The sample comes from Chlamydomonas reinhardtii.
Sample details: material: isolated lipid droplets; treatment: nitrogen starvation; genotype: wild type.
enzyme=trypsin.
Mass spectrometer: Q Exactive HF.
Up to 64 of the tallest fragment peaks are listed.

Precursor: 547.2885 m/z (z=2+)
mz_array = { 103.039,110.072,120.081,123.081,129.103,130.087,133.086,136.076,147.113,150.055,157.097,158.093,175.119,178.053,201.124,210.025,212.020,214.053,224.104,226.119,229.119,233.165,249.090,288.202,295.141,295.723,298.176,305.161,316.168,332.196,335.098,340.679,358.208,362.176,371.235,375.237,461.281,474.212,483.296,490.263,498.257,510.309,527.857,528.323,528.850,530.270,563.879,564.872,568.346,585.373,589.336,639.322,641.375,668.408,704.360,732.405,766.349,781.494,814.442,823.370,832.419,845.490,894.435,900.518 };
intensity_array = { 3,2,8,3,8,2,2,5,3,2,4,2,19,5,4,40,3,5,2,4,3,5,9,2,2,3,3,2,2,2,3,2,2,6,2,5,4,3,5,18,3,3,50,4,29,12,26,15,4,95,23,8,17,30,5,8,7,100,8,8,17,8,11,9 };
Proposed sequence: TM[+15.9949]LM[+15.9949]PLSLR
Estimated confidence: confident
PTMs: oxidation on M2 and oxidation on M4
Formula: C46H84N12O14S2
Theoretical neutral mass: 1092.5671 Da
Precursor mass error: -4.3 ppm
Explained intensity: 41%
Backbone bonds with an ion: 6 of 8
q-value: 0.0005
Protein match: Uncharacterized protein (CHLRE_03g198150v5, A0A2K3DYV8)
Taxon: Chlamydomonas reinhardtii
Ions assigned: y(1) 175.119; y(2) 288.202; y(3) 375.237; y(5) 585.373; y(6) 732.405; y(7) 845.490; b(2) 249.090; b(3) 362.176; y(1)-NH3 158.093; y(3)-NH3 358.208; y(5)-NH3 568.346; y(6)-CH4SO 668.408; y(7)-CH4SO 781.494; b(3)-CH4SO 298.176